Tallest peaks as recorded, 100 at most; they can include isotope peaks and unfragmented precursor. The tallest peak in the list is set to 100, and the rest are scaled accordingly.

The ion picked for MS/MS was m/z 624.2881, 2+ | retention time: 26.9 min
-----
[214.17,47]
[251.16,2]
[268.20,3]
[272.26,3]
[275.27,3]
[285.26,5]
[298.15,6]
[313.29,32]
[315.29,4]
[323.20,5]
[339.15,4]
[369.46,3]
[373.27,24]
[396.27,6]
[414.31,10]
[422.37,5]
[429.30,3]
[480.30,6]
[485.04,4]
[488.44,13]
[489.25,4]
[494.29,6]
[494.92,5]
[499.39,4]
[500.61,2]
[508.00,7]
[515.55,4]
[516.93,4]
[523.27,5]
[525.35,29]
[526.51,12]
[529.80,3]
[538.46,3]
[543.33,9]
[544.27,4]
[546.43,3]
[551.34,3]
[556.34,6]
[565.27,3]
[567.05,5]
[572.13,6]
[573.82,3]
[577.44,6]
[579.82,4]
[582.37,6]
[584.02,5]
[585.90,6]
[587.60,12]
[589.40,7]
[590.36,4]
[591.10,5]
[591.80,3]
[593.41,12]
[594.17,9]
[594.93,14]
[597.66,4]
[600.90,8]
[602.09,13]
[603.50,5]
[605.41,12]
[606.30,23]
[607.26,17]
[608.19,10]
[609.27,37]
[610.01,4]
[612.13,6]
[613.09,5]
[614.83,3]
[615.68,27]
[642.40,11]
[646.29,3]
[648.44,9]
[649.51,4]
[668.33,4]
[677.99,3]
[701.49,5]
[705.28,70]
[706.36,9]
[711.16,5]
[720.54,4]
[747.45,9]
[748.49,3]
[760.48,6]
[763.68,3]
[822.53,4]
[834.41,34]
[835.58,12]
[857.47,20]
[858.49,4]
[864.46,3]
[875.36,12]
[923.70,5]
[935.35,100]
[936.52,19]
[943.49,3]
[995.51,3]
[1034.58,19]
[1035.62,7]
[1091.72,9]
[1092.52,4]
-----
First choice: [Carbamidomethyl]-VGVTEGC[Carbamidomethyl]DPTR
Estimated confidence: leaning, 80%
Peak identities: b2 214.17, a3 285.26, b3 313.29, y3 373.27, b4-18 396.27, b4 414.31, y4 488.44, y4 isotope 489.25, b5-18 525.35, b5-18 isotope 526.51, b5 543.33, b5 isotope 544.27, b6-18 582.37, y5 648.44, y5 isotope 649.51, y6 705.28, y6 isotope 706.36, b7 760.48, y7 834.41, y7 isotope 835.58, b8-18 857.47, b8-18 isotope 858.49, b8 875.36, y8 935.35, y8 isotope 936.52, y9 1034.58, y9 isotope 1035.62, y10 1091.72

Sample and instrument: Source organism: Mus musculus. Proteins were proteolysed with trypsin. Spectra from LTQ Orbitrap Elite, fragmentation method CID. Expect fragment mass errors of up to 0.5 m/z.